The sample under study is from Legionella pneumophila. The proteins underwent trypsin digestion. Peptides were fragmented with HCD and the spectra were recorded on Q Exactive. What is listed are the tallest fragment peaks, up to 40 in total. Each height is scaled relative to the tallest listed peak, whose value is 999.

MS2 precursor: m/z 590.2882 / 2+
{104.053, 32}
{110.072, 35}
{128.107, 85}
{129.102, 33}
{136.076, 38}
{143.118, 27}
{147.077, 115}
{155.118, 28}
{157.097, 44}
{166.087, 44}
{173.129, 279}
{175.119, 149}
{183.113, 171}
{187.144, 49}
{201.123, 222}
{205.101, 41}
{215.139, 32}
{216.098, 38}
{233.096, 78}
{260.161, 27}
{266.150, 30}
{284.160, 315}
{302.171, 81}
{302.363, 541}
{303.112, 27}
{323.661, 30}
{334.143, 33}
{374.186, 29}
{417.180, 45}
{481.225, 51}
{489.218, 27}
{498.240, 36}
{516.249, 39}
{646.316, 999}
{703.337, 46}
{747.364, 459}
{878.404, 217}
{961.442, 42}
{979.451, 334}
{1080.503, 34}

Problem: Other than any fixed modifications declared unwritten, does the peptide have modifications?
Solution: None to report.

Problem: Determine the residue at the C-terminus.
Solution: Arginine, written R.

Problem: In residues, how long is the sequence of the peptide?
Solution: The peptide has 11 residues.

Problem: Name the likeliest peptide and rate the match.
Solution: VTTMTPTGSER - almost certain

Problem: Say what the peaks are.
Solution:
immonium M 104.05
a2 173.13
y1 175.12
b2-H2O 183.11
b2 201.12
int(TM-CO) 205.10
int(TM) 233.10
b3-H2O 284.16
b3 302.17
y6²⁺ 323.66
int(TTM) 334.14
y7²⁺ 374.19
y9-H2O²⁺ 481.23
b5-H2O 516.25
y6 646.32
y7 747.36
y8 878.40
y9-H2O 961.44
y9 979.45
y10 1080.50

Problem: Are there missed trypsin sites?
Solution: Missed cleavages: none.

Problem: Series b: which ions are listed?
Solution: b2 and b3.